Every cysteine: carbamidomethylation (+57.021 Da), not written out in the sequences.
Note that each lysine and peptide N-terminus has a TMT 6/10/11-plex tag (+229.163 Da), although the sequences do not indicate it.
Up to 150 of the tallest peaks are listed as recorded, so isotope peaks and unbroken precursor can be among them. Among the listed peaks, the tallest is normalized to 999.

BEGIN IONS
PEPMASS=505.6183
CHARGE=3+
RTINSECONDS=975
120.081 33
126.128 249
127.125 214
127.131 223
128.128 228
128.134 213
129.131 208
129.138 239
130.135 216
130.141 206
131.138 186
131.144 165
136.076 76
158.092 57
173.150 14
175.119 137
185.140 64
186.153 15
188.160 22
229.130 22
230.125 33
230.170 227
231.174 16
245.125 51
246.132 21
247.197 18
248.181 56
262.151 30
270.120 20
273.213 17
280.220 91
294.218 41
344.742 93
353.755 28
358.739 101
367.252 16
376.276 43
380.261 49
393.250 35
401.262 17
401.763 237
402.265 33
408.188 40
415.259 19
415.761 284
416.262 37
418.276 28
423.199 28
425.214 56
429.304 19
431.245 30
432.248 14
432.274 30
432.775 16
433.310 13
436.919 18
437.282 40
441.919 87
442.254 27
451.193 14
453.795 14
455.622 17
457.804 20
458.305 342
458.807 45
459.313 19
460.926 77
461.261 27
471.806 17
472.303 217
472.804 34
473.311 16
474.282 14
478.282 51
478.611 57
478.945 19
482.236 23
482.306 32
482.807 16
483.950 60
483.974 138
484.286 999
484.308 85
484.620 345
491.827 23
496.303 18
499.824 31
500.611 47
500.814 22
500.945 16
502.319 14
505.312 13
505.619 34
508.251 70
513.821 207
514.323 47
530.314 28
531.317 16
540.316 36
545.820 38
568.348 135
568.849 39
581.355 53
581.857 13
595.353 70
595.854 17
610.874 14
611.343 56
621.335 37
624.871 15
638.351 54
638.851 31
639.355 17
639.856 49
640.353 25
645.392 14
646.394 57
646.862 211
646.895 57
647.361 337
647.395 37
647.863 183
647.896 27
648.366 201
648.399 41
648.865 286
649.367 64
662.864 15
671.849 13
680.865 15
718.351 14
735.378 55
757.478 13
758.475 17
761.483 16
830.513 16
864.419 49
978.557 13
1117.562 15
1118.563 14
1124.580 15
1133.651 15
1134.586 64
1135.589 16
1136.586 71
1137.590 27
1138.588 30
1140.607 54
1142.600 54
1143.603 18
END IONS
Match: KENLM(ox)YSR (prob. 99%)
Modified residues: oxidation on M5
Elemental formula: C60[13C]8H113N15[15N]2O19S
Theoretical neutral mass: 1513.8328 Da
Explained intensity: 49%
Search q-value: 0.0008
Source protein: G protein-regulated inducer of neurite outgrowth 1 (Gprin1, A0A8I6AJM0)
Protein positions: 200-207
Organism: Rattus norvegicus
Order not fixed by the main ion series: none
Peak labels:
484.286	precursor-CH4SO+++
484.620	precursor-CH4SO+++ M+1
415.761	b_3++
126.128	reporter ion
129.138	reporter ion
128.128	reporter ion
230.170	intact tag
127.131	reporter ion
472.303	b_4++
130.135	reporter ion
127.125	reporter ion
128.134	reporter ion
129.131	reporter ion
130.141	reporter ion
131.138	reporter ion
131.144	reporter ion
175.119	y_1
358.739	b_2++
136.076	imm. Y
508.251	y_4-CH4SO
158.092	y_1-NH3
425.214	y_3
735.378	y_6-CH4SO
245.125	y_2-NH3
864.419	y_7-CH4SO
294.218	b_1++
408.188	y_3-NH3
545.820	b_5++
416.262	b_3++ M+1
621.335	y_5-CH4SO
505.619	precursor+++
472.804	b_4++ M+1
262.151	y_2
231.174	intact tag M+1
830.513	b_3
473.311	b_4++ M+2

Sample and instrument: The sample was prepared from Rattus norvegicus. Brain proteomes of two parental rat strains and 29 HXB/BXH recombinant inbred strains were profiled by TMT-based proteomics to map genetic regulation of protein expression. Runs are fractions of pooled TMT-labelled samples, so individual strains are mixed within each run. Experimental condition: material: whole brain. The proteins had been digested by trypsin. The instrument was Orbitrap Fusion, and the fragmentation method was HCD.